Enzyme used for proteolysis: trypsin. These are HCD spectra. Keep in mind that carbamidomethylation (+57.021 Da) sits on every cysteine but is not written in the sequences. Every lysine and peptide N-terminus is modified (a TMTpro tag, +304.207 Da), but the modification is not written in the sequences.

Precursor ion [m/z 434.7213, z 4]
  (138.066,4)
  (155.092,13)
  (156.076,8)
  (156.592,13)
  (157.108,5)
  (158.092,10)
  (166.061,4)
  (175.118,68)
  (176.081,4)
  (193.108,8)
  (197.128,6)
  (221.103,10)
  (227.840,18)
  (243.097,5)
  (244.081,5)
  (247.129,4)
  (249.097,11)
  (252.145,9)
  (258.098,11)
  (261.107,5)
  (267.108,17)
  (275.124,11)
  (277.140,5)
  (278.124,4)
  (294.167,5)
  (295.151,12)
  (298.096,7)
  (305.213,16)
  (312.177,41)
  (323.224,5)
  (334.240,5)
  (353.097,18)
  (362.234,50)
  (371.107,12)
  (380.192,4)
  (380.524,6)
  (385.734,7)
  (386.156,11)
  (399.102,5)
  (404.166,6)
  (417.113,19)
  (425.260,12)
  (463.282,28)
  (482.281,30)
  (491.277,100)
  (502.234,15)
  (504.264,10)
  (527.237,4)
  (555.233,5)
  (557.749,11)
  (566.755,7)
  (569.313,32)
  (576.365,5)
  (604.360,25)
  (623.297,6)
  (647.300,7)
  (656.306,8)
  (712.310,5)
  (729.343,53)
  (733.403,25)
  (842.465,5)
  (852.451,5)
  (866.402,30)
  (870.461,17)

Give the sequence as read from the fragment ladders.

The precursor's neutral mass is 1734.856 Da, given m/z 434.7213 and charge 4+.

For the y series, read from the C-terminus and start from water plus a proton (19.018):
y1 175.118: +156.100 = R
y2 312.177: +137.059 = H
y3 425.260: +113.083 = L/I
y4 482.281: +57.021 = G
y5 569.313: +87.032 = S
y6 729.343: +160.030 = C(+57.02)
y7 866.402: +137.059 = H
The last y ion falls 869.46 short of MH+, which corresponds to residues not identified by this step

We read the b series from the N-terminus, starting from a proton (1.007):
b1 362.234: +361.227 = G with the terminal +304.21
b2 491.277: +129.043 = E
b3 604.360: +113.083 = L/I
b4 733.403: +129.043 = E
b5 870.461: +137.058 = H

The peptide matched here is GEIEHHCSGLHR; its mass is calculated as 1734.854 Da. Caveat: nothing in these steps tells L from I.

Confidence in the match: confident
Marked peaks:
491.277	b2
175.118	y1
729.343	y6
362.234	b1
312.177	y2
569.313	y5
866.402	y7
482.281	y4
463.282	a2
604.360	b3
733.403	b4
267.108	internal EH
870.461	b5
305.213	intact tag
502.234	y8²⁺
156.592	y2²⁺
425.260	y3
295.151	y2-NH3
275.124	internal HH
557.749	y9-H2O²⁺
386.156	internal EHH-H2O
249.097	internal EH-H2O
158.092	y1-NH3
504.264	b6²⁺
656.306	b9²⁺
298.096	internal HC
566.755	y9²⁺
647.300	b9-H2O²⁺
623.297	y10²⁺
404.166	internal EHH
842.465	a5
576.365	a3
712.310	y6-NH3
334.240	a1
157.108	y1-H2O
294.167	y2-H2O
852.451	b5-H2O
247.129	internal HH-CO
380.192	internal IEH